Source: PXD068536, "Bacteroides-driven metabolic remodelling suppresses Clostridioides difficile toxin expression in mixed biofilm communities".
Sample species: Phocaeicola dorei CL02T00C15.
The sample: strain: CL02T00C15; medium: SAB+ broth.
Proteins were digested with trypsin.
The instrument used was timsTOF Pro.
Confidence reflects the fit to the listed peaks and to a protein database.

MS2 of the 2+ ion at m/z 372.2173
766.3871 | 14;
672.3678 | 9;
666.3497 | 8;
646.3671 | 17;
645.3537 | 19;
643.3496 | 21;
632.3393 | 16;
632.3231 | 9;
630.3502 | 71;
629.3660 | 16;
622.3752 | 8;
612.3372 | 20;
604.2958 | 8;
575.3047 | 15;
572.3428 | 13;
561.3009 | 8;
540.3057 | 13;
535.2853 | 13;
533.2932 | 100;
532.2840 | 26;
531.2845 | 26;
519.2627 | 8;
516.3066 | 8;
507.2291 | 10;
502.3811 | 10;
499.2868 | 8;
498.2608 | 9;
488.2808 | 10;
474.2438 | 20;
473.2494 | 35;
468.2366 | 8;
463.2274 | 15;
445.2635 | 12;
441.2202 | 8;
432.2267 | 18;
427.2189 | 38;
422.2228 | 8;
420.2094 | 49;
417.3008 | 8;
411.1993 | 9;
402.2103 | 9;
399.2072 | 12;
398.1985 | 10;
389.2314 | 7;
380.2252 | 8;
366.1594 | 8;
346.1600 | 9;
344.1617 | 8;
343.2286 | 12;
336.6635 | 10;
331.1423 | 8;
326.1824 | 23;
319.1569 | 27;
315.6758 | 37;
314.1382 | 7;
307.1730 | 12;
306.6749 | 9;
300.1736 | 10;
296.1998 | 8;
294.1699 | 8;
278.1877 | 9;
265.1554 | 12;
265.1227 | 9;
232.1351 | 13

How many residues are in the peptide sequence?
Residue count: 7.

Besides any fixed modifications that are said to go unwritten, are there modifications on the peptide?
Yes. On the peptide: deamidation on N5.

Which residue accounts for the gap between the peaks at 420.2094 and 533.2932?
Gap of 113.0838 observed, consistent with residue mass 113.0841 for leucine or isoleucine (L/I).

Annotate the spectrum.
319.1569: y3 +N(deam)GK, 420.2094: y4 +T, 533.2932: y5 +L, 630.3502: y6 +P, 315.6758: y6++, 540.3057: b5, 612.3372: y6-H2O, 306.6749: y6-H2O++, 427.2189: internal PLTN(deam)

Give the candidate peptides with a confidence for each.
LPLTN(deam)GK
Match confidence: 0.90

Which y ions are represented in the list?
y3, y4, y5 and y6.

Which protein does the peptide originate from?
Linear amide C-N hydrolase (FSA04_07155, A0A5C6L905), residues 321 to 327; number of other genes with the same peptide: 3.

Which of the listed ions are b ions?
b5.

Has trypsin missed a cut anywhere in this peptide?
No missed sites.